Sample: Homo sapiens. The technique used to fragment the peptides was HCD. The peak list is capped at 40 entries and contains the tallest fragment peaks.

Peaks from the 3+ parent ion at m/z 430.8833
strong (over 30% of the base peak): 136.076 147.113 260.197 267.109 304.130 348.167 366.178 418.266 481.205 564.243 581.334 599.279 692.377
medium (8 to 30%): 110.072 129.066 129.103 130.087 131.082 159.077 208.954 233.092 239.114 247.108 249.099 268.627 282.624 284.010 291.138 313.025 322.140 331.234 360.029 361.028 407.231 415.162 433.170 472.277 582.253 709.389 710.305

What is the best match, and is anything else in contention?
HEVDTQYSALK
Reliability: confident
Competing matches: none found

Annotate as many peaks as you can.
{"581.334": "y5+", "481.205": "b4+", "418.266": "y4+", "267.109": "b2+", "136.076": "imm(Y)", "366.178": "b3+", "147.113": "y1+", "348.167": "b3-H2O+", "260.197": "y2+", "564.243": "b5-H2O+", "304.130": "internal YSA-H2O", "331.234": "y3+", "110.072": "imm(H)", "129.103": "y1-H2O+", "582.253": "b5+", "322.140": "internal YSA", "130.087": "y1-NH3+", "710.305": "b6+", "282.624": "b5-H2O++", "239.114": "a2+", "159.077": "internal SA", "249.099": "b2-H2O+", "709.389": "y6+", "131.082": "internal SA-CO"}

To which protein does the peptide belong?
Cerebellar degeneration-related protein 2 (CDR2, Q01850), residues 347 to 357.

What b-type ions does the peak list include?
b2, b3, b4, b5 and b6.

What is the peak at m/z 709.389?
At m/z 709.389: y6+, corresponding to the last 6 residues (QYSALK), charge 1+.